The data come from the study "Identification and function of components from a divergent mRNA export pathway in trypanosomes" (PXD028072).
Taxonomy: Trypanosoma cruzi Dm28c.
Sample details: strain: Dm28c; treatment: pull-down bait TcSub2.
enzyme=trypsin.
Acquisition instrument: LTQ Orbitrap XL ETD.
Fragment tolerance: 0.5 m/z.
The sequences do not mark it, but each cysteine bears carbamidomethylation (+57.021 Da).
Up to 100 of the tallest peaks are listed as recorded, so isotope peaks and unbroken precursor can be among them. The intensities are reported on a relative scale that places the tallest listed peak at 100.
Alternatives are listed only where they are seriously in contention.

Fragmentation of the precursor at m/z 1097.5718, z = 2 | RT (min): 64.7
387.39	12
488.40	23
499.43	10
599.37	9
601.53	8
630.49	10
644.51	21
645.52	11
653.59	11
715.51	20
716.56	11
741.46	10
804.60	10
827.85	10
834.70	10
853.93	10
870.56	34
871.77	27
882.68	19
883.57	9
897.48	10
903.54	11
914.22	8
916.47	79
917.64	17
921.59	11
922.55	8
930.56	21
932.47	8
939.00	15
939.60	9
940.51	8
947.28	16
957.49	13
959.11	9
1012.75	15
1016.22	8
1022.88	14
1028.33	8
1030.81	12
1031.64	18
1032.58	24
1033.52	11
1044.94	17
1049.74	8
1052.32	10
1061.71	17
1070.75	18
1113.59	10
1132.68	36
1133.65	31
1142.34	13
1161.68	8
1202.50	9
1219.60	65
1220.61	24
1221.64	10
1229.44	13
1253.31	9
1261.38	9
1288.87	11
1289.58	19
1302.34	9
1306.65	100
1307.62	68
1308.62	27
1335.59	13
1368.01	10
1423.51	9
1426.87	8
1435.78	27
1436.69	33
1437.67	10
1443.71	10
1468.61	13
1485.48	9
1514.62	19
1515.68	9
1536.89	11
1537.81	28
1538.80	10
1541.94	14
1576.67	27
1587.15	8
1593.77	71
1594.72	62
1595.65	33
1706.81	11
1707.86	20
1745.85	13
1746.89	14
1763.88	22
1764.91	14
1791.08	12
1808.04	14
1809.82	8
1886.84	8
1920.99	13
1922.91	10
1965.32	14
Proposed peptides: {"IGFLGLGTESSTDNSAGSIIVR": 0.99}
Error: +0.6 ppm; Explained intensity: 52%; Bond coverage: 16 of 21
Fragment matches:
m/z 387.39: y(3)
m/z 488.40: b(5)
m/z 601.53: b(6) or y(12)-H2O++
m/z 630.49: a(7)
m/z 644.51: y(6)
m/z 645.52: y(6) 13C
m/z 715.51: y(7)
m/z 716.56: y(7) 13C
m/z 741.46: b(8)-H2O
m/z 853.93: y(17)++
m/z 870.56: b(9)-H2O
m/z 882.68: y(18)++
m/z 916.47: y(9)
m/z 917.64: y(9) 13C
m/z 939.00: y(19)++
m/z 957.49: b(10)-H2O
m/z 1012.75: y(20)++
m/z 1031.64: y(10)
m/z 1132.68: y(11)
m/z 1133.65: y(11) 13C
m/z 1219.60: y(12)
m/z 1220.61: y(12) 13C
m/z 1306.65: y(13)
m/z 1307.62: y(13) 13C
m/z 1435.78: y(14)
m/z 1536.89: y(15)
m/z 1593.77: y(16)
m/z 1594.72: y(16) 13C
m/z 1706.81: y(17)
m/z 1745.85: y(18)-H2O
m/z 1763.88: y(18)
m/z 1764.91: y(18) 13C
m/z 1808.04: b(19)
m/z 1920.99: b(20)